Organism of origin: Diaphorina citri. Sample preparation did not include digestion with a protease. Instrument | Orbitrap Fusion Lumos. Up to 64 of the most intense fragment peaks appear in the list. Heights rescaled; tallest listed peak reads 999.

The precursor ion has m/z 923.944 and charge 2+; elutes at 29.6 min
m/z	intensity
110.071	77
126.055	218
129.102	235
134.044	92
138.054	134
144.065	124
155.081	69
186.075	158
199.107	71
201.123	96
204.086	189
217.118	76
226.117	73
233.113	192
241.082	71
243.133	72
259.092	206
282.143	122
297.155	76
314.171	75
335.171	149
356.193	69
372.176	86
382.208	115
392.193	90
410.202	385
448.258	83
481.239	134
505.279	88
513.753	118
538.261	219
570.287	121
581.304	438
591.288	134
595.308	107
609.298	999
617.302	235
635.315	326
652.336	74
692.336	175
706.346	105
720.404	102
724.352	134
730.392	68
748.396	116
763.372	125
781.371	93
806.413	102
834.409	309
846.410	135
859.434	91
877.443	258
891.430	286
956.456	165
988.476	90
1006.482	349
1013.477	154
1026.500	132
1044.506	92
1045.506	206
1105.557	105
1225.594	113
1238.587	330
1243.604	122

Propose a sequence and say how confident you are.
AGAPPSGAPGAGPGPTIEEVD
Confidence in the match: very high

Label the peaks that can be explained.
y1 134.044, internal-GAP 226.117, y2 233.113, internal-PPS 282.143, b4 297.155, internal-IEE 372.176, internal-PPSGA 410.202, b6 481.239, b7 538.261, a8 581.304, b8-H2O 591.288, internal-PGPTIE 595.308, b8 609.298, b9 706.346, b10 763.372, a11 806.413, b11 834.409, b12 891.430, y9 956.456, b13 988.476, y10 1013.477, b14 1045.506, b16-H2O 1225.594, y13 1238.587, b16 1243.604

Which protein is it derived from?
Heat shock 70 kDa protein cognate 4 (LOC103523236, A0A3Q0JJZ7), residues 446 to 466; number of other genes with the same peptide: 2.